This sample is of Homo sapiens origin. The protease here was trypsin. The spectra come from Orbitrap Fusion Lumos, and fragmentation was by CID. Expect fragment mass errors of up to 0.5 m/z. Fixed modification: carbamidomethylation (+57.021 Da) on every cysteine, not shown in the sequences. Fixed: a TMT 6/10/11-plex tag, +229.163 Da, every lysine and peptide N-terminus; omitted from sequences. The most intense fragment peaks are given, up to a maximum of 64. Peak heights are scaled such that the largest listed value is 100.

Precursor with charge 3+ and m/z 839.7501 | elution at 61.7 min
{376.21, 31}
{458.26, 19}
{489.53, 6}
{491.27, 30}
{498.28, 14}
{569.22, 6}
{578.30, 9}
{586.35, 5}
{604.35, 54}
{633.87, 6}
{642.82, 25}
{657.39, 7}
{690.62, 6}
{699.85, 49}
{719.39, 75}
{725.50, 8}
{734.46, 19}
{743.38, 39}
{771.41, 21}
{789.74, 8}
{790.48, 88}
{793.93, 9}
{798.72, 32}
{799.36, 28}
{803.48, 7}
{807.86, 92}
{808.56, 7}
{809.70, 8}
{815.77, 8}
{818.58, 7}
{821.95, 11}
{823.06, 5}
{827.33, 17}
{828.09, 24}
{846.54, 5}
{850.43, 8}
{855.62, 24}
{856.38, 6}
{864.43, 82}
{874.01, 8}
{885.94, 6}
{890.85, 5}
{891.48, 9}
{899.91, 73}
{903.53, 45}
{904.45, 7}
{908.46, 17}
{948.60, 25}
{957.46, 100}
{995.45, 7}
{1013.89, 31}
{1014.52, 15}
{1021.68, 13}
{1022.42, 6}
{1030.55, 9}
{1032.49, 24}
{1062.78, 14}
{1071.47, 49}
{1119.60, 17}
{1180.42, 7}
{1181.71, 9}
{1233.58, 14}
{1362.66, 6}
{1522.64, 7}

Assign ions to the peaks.
376.21 y1 +K; 491.27 y2 +D; 604.35 y3 +L; 719.39 y4 +D; 790.48 y5 +A; 903.53 y6 +L; 1032.49 y7 +E; 1119.60 y8 +S; 1233.58 y9 +N; 1362.66 y10 +E; 1522.64 y11 +C; 874.01 y13++ +HS; 1030.55 y16++ +QAN; 458.26 b2 +LD; 657.39 b4 +QA; 771.41 b5 +N; 908.46 b6 +H; 995.45 b7 +S; 498.28 b7++; 578.30 b8++ +C; 642.82 b9++ +E; 699.85 b10++ +N; 743.38 b11++ +S; 807.86 b12++ +E; 864.43 b13++ +L; 899.91 b14++ +A; 957.46 b15++ +D; 1013.89 b16++ +L; 1071.47 b17++ +D; 1021.68 y16-H2O++; 633.87 b9-H2O++; 734.46 b11-H2O++; 855.62 b13-H2O++; 890.85 b14-H2O++; 948.60 b15-H2O++; 904.45 y6 M+1

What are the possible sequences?
* LDQANHSCENSELADLDK [confident]

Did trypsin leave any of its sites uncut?
No, none.

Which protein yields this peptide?
Enhancer of polycomb homolog 2 (EPC2, Q52LR7), residues 413 to 430.

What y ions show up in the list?
y1, y2, y3, y4, y5, y6, y7, y8, y9, y10, y11, y13 and y16.

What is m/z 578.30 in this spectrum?
Ion b8++ is the peak at m/z 578.30: the first 8 residues (LDQANHSC), charge 2+.